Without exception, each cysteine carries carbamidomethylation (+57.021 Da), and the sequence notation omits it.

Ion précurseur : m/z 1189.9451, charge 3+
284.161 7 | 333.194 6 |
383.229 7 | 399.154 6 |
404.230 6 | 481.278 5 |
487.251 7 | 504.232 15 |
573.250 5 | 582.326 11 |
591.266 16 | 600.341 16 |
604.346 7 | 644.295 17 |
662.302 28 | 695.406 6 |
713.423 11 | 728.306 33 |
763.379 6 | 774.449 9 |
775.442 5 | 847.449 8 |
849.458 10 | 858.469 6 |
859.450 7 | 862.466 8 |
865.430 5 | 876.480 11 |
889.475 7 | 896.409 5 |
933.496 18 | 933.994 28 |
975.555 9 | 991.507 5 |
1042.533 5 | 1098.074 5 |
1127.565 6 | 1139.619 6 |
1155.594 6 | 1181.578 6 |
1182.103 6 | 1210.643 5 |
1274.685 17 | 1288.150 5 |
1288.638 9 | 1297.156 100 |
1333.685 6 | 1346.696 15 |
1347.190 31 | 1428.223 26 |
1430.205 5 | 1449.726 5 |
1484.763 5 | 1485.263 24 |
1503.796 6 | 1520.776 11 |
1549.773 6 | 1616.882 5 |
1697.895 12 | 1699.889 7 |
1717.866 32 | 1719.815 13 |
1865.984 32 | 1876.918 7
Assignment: ITSVQAIYVPADDLTDPAPATAFAHLDATTVLNR (confidence 90%)
Elemental formula: C159H251N41O52; Theoretical neutral mass: 3566.8257 Da; Bonds covered: 12 of 33; From protein: ATP synthase subunit beta (atpD, Q1CX36); Residues: 309-342; Peptide ends: one end was not made by the enzyme; Stretches of unproven order: I1-A6, P10-D12, L14-D16, P17-A18, P19-F23, H25-L26, A28-R34
Peak assignments: 284.16 is b3-H2O, 383.23 is b4-H2O, 399.15 is int(PADD), 582.33 is b6-H2O, 600.34 is b6, 695.41 is b7-H2O, 713.42 is b7, 774.45 is y7, 849.46 is y16^2+, 858.47 is b8-H2O, 859.45 is b8-NH3, 876.48 is b8, 889.48 is y8, 933.50 is y18^2+, 933.99 is y18^2+ iso1, 975.56 is b9, 1098.07 is y21^2+, 1139.62 is y10, 1155.59 is y22^2+, 1210.64 is y11, 1288.15 is y25-H2O^2+, 1288.64 is y25-NH3^2+, 1297.16 is y25^2+, 1346.70 is y26^2+, 1347.19 is y26^2+ iso1, 1428.22 is y27^2+, 1484.76 is y28^2+, 1697.90 is y16, 1865.98 is y18

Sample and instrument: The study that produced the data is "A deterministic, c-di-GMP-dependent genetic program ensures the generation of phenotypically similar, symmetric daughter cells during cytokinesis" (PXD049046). Source organism: Myxococcus xanthus. enzyme=trypsin. Measured on Orbitrap Exploris 480 (HCD).